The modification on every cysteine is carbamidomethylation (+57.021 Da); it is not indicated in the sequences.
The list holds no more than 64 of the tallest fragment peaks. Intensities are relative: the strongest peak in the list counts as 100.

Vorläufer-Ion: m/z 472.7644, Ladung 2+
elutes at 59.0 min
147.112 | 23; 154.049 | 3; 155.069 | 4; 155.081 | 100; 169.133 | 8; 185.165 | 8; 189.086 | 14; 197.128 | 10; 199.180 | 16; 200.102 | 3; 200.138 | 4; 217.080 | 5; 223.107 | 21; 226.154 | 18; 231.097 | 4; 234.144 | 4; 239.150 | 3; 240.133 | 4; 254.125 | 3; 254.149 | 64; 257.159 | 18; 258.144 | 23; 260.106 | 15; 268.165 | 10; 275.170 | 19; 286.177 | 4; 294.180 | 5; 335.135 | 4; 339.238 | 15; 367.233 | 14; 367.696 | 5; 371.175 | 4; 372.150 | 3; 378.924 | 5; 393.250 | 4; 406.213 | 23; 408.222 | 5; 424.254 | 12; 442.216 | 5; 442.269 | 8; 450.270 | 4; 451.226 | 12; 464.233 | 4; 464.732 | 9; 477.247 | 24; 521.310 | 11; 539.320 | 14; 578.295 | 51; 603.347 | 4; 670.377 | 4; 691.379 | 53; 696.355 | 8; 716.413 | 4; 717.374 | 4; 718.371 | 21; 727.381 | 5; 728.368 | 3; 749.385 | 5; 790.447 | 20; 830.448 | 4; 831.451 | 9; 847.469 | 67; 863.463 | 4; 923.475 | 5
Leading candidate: PGVITAMQK
Probability correct: 99%
Chemical formula: C41H73N11O12S | Share of listed intensity explained: 68% | Backbone bonds with an ion: 8 of 8 | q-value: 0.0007 | Observed mass: 943.514 Da | Order not fixed by the main ion series: none
Assigned peaks: y1 147.112 | y2 275.170 | y3 406.213 | y4 477.247 | y5 578.295 | y6 691.379 | y7 790.447 | y8 847.469 | b2 155.081 | b3 254.149 | b4 367.233 | b6 539.320 | y2-H2O 257.159 | y2-NH3 258.144 | y8-NH3 830.448 | b5-H2O 450.270 | b6-H2O 521.310 | a3 226.154 | a4 339.238 | MQ internal 260.106 | ITA-H2O internal 268.165 | ITA internal 286.177

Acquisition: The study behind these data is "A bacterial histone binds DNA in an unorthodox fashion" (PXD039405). The study tests whether the histone-fold protein Bd0055 is an abundant chromatin component in the predatory bacterium Bdellovibrio bacteriovorus. Label-free proteomics was done on whole cell extracts of attack-phase cells and on sucrose-gradient fractions (soluble top fraction versus nucleoid fraction) to measure protein abundance and nucleoid enrichment. This deposit holds whole cell extract runs and top-fraction runs, each in duplicate. Experimental condition: organism: Bdellovibrio bacteriovorus; material: cells; extract: whole cell extract; method: Q Exactive, HCD, 120 min gradient. The proteins underwent trypsin digestion. Fragment ions were generated by HCD.